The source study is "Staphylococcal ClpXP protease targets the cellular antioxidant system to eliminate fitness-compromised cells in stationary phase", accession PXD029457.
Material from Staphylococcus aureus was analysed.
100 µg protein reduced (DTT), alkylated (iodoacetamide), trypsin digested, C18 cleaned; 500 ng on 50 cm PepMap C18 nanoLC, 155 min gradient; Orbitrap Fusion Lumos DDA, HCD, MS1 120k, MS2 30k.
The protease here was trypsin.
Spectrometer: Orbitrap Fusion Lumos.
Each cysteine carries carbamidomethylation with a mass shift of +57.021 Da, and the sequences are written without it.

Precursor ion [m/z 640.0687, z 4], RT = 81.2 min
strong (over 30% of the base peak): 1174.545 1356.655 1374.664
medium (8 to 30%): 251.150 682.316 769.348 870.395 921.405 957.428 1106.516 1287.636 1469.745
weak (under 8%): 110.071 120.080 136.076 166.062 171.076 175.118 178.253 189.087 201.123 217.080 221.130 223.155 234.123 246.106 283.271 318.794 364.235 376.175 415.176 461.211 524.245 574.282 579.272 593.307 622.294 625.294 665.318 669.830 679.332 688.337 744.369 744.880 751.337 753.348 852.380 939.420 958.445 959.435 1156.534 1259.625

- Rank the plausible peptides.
  LHLNDLHDSEISLISTSGTFSDR - very strong, 99%

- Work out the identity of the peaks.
  1356.655 [b(12)-18]; 1374.664 [b(12)]; 1174.545 [b(10)]; 682.316 [y(6)]; 769.348 [y(7)]; 1469.745 [b(13)-18]; 1287.636 [b(11)]; 957.428 [y(9)]; 870.395 [y(8)]; 251.150 [b(2)]; 939.420 [y(9)-18]; 625.294 [y(5)]; 524.245 [y(4)]; 175.118 [y(1)]; 1156.534 [b(10)-18]; 751.337 [y(7)-18]; 593.307 [b(5)]; 852.380 [y(8)-18]; 364.235 [b(3)]; 110.071 [immonium H]; 171.076 [ST-18 internal]; 376.175 [y(7)-18(2+)]; 201.123 [IS internal]; 189.087 [ST internal]; 223.155 [a(2)]; 217.080 [SE internal]; 246.106 [TSG internal]; 120.080 [immonium F]